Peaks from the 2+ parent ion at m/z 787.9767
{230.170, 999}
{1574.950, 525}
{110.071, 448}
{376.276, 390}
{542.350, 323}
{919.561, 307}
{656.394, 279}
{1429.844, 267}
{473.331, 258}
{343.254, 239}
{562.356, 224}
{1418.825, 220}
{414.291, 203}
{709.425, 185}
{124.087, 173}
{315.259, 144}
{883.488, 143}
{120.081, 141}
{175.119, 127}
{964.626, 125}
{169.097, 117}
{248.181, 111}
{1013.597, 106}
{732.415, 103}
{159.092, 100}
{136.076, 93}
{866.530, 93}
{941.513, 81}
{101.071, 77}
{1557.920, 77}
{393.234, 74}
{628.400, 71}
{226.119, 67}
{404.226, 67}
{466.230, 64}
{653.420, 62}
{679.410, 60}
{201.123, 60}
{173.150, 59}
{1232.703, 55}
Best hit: [TMT6plex]-LAQNPLFWK[TMT6plex]
Posterior probability: 99%
PTMs: a TMT 6/10/11-plex tag on the N-terminus and a TMT 6/10/11-plex tag on K9 | Formula: C71[13C]8H121N15[15N]2O16 | Monoisotopic mass: 1573.9386 Da | Bonds covered: 7 of 8 | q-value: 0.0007 | Protein's organism: Homo sapiens
Peaks accounted for: 376.276 y1+, 562.356 y2+, 709.425 y3+, 919.561 y5+, 1232.703 y8+, 343.254 b1+, 414.291 b2+, 542.350 b3+, 656.394 b4+, 866.530 b6+, 1013.597 b7+, 315.259 a1+, 628.400 a4+, 1574.950 parent+, 101.071 immonium Q, 120.081 immonium F, 159.092 immonium W, 230.170 cleaved tag

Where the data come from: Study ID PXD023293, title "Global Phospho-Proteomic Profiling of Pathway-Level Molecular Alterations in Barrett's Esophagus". Species: Homo sapiens. The sample: material: esophageal biopsy; multiplexed: Barrett's esophagus, paired adjacent normal and non-Barrett's control biopsies. The proteins underwent trypsin digestion. Instrument: Q Exactive HF-X. Fragment m/z values are singly charged equivalents where a charge could be assigned, and as recorded otherwise.